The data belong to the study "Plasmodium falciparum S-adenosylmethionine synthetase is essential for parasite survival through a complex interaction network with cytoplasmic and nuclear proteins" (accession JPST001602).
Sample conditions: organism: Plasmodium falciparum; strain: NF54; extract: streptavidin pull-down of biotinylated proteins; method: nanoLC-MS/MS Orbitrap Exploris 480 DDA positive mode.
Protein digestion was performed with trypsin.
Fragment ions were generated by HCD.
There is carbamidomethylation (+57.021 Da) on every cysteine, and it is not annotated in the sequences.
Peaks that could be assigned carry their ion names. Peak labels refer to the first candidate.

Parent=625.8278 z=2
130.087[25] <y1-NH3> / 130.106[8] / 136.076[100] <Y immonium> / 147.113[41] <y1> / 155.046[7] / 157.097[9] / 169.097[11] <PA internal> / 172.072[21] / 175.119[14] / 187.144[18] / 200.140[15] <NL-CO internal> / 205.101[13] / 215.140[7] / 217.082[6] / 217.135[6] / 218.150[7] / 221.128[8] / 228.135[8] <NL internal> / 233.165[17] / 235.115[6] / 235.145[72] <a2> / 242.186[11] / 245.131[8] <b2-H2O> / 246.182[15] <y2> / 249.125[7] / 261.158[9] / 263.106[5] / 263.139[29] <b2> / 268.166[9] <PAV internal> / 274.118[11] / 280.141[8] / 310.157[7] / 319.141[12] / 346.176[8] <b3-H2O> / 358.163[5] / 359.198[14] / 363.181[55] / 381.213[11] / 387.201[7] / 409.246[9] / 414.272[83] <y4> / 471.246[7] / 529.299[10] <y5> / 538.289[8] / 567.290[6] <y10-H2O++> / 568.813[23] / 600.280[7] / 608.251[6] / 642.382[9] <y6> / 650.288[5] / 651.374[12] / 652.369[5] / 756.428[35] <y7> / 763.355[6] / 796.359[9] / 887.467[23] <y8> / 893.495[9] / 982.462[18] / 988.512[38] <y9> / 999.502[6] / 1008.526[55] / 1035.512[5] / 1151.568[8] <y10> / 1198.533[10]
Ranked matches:
1) VYTMNLDPAVK (prob. 0.99)
Chemical formula: C56H91N13O17S; Calculated mass: 1249.6377 Da; Mass error: +2.7 ppm; Bonds covered: 9 of 10; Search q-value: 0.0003
Likely interfering peptide: LKDEILEYVK/2 at m/z 625.36, with b2 242.186, y3 409.246, y4 538.289, y5 651.374, y7 893.495, y8 1008.526